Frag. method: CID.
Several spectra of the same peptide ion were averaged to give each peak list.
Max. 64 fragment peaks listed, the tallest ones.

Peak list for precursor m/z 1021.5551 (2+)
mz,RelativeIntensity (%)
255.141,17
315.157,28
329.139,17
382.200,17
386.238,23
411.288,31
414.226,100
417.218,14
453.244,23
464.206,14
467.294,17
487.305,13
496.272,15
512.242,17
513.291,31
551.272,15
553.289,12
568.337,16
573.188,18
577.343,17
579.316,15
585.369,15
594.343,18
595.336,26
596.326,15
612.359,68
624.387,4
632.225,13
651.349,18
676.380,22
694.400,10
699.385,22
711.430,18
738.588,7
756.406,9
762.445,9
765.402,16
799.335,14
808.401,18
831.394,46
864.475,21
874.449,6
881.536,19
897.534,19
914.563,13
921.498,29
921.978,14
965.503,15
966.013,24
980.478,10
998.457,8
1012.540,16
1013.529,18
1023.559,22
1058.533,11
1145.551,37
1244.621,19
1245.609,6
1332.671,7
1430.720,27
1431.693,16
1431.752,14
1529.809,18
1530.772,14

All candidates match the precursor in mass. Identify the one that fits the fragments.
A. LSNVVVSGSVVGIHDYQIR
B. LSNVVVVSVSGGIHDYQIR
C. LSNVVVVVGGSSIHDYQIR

B = LSNVVVVSVSGGIHDYQIR. Totals of matched b and y ions: 13 for A, 16 for B and 12 for C.

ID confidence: 0.99
Matched peaks: 315.157 is b3 | 386.238 is a4 | 414.226 is b4 | 496.272 is b5-NH3 | 513.291 is b5 | 579.316 is y4 | 594.343 is b6-H2O | 595.336 is b6-NH3 | 612.359 is b6 | 694.400 is b7-NH3 | 711.430 is b7 | 756.406 is y14-H2O++ | 765.402 is y14++ | 831.394 is y6 | 864.475 is y16++ | 897.534 is b9 | 921.498 is y17++ | 1012.540 is prec-H2O++ | 1023.559 is b11-H2O | 1058.533 is y9 | 1145.551 is y10 | 1244.621 is y11 | 1245.609 is y11 13C | 1430.720 is y13 | 1529.809 is y14